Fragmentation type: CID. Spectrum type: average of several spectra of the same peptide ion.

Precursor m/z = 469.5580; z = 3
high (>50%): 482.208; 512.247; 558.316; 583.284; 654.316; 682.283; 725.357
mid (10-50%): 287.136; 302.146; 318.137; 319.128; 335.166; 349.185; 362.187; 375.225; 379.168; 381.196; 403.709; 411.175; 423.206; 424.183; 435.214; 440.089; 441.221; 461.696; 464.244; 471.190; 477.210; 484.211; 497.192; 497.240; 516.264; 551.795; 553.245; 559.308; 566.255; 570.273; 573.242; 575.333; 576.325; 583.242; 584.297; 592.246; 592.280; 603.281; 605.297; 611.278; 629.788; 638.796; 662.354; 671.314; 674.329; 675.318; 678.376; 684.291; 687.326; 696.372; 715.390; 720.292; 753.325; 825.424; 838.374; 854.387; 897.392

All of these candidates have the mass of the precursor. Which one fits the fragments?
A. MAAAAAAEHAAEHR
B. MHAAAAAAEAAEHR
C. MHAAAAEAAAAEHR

Answer C: MHAAAAEAAAAEHR.

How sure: high
Annotation:
  583.284 y5+
  654.316 y6+
  682.283 b7+
  482.208 b5+
  725.357 y7+
  512.247 y4+
  553.245 b6+
  854.387 y8+
  566.255 y5-NH3+
  411.175 b4+
  753.325 b8+
  423.206 y3-H2O+
  441.221 y3+
  584.297 y5+ iso1
  424.183 y3-NH3+
  629.788 y13-NH3++